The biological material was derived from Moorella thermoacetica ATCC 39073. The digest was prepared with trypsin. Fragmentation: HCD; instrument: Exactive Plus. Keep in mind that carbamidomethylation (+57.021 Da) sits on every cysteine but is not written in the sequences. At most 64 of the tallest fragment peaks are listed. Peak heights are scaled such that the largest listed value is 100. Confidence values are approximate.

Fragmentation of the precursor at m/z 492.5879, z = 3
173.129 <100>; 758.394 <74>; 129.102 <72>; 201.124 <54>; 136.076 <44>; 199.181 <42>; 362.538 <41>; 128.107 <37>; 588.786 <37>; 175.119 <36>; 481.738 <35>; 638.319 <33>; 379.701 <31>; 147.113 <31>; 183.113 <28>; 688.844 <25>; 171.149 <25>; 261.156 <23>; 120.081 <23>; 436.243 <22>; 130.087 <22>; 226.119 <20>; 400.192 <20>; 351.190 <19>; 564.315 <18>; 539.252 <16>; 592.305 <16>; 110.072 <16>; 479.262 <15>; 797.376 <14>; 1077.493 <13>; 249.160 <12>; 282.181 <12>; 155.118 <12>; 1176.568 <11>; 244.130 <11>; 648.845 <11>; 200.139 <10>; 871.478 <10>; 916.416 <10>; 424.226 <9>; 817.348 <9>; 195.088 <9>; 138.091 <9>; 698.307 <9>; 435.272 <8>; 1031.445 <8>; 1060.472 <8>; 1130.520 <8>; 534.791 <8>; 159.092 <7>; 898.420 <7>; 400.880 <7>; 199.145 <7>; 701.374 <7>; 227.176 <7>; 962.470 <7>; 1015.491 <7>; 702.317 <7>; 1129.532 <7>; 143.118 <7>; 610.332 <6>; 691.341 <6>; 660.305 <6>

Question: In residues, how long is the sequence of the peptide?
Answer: It contains 13 residues.

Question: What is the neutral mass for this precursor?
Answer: In daltons, 1474.742, from (m/z − 1.00728) × 3.

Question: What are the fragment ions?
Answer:
* 147.113 = y1+
* 261.156 = y2+
* 479.262 = y4+
* 691.341 = y6+
* 424.226 = y7++
* 962.470 = y8+
* 481.738 = y8++
* 1077.493 = y9+
* 539.252 = y9++
* 1176.568 = y10+
* 588.786 = y10++
* 638.319 = y11++
* 688.844 = y12++
* 201.124 = b2+
* 129.102 = y1-H2O+
* 130.087 = y1-NH3+
* 244.130 = y2-NH3+
* 1060.472 = y9-NH3+
* 183.113 = b2-H2O+
* 282.181 = b3-H2O+
* 173.129 = a2+
* 171.149 = int(VV-CO)
* 199.145 = int(VV)
* 120.081 = imm. F

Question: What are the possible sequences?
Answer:
1. VTVVDDRPDFANK (0.99)

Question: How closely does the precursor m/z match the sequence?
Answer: m/z (calc) = 492.5878; error = +0.2 ppm.

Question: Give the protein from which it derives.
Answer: Predicted sulfurylase large subunit, molybdopterin cytosine dinucleotide biosynthesis (Moth_2006, Q2RGY7), residues 122 to 134 (shared; other genes: 2).